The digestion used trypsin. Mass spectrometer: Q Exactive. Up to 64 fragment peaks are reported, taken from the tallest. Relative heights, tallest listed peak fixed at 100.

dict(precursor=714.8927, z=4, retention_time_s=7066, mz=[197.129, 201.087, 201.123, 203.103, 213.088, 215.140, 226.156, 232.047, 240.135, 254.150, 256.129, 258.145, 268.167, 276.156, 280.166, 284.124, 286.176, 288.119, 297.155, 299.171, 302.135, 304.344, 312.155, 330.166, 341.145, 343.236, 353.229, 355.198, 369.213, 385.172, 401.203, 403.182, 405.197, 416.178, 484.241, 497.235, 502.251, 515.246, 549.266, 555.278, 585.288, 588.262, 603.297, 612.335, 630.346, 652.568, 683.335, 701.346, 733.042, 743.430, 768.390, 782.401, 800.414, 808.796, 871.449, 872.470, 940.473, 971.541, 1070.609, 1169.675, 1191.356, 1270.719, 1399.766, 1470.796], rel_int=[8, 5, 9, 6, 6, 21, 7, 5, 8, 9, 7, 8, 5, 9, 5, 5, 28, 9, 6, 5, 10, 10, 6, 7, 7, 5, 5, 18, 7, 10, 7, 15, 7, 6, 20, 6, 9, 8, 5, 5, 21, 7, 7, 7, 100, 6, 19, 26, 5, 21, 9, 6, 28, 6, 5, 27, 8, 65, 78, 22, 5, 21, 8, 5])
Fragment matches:
| m/z | ion |
|---|---|
| 276.156 | y2 |
| 405.197 | y3 |
| 203.103 | y3(2+) |
| 630.346 | y5 |
| 743.430 | y6 |
| 872.470 | y7 |
| 971.541 | y8 |
| 1070.609 | y9 |
| 1169.675 | y10 |
| 1270.719 | y11 |
| 1399.766 | y12 |
| 1470.796 | y13 |
| 286.176 | b3 |
| 502.251 | b5 |
| 701.346 | b8 |
| 800.414 | b9 |
| 871.449 | b10 |
| 258.145 | y2-H2O |
| 612.335 | y5-H2O |
| 268.167 | b3-H2O |
| 369.213 | b4-H2O |
| 484.241 | b5-H2O |
| 555.278 | b6-H2O |
| 683.335 | b8-H2O |
| 782.401 | b9-H2O |
| 940.473 | b11-H2O |
| 197.129 | internal IT-H2O |
| 201.087 | internal AE |
| 201.123 | internal SL |
| 215.140 | internal IT |
| 226.156 | internal PK |
| 284.124 | internal TAE-H2O |
| 288.119 | internal TDA |
| 299.171 | internal AAGV |
| 302.135 | internal TAE |
| 312.155 | internal ITD-H2O |
| 330.166 | internal ITD |
| 355.198 | internal PKE |
| 401.203 | internal AITD |
| 403.182 | internal TTAE |
Possible sequences:
- TAITDAAGVASLLTTAETVVVEIPKEEK: 0.98
Modified residues: none | Calculated monoisotopic mass: 2855.5379 Da | Explained intensity: 80% | Order not fixed by the main ion series: T1-I3, T4-D5, A6-G8, S11-T15, P24-K25, E27-K28